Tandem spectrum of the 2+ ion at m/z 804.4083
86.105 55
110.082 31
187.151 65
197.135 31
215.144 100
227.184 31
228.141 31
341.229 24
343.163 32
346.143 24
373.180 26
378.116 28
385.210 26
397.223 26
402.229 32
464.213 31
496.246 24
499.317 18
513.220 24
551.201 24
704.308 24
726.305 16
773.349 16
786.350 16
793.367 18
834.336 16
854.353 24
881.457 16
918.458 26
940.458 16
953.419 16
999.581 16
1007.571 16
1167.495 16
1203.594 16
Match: ITLIVDVGAMMDMAK (probable)
Elemental formula: C69H122N16O21S3
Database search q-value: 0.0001
From protein: Sensor histidine kinase CheAY (cheAY, O25153)
Residues: 638-652
Species: Helicobacter pylori
Precursor neutral mass: 1606.802 Da
Stretches of unproven order: I1-D6, G8-A9, D12-K15
Interpreted peaks: 464.213 is y4+; 726.305 is y6+; 854.353 is y8+; 953.419 is y9+

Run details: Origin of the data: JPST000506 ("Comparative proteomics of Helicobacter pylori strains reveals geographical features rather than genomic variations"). Sample conditions: organism: Helicobacter pylori. Enzyme: trypsin.